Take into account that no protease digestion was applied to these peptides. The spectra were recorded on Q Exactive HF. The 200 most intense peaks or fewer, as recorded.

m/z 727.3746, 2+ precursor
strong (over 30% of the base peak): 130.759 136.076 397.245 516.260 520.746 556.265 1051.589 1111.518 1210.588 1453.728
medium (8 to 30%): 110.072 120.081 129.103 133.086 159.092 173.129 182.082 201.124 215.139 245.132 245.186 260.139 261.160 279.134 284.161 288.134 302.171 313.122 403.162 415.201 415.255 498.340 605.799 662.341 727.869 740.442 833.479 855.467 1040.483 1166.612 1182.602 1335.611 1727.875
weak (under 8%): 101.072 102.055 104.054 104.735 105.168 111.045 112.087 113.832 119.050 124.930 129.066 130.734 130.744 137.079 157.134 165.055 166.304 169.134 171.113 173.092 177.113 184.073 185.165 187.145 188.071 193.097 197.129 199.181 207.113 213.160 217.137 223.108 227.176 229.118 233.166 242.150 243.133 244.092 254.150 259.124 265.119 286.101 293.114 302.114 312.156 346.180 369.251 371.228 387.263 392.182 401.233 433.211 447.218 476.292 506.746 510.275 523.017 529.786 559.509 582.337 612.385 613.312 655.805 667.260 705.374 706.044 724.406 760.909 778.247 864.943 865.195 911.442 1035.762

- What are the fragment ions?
  245.186 is y2 +LL, 498.340 is y4 +PR, 612.385 is y5 +N, 740.442 is y6 +Q, 855.467 is y7 +D, 1051.589 is y9 +PV, 1166.612 is y10 +D, 288.134 is b2 +TW, 403.162 is b3 +D, 227.176 is y2-H2O, 260.139 is a2, 101.072 is Q immonium, 112.087 is R-NH3 immonium, 159.092 is W immonium

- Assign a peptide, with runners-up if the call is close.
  {"TWDPVDQNPRLL": "99%"}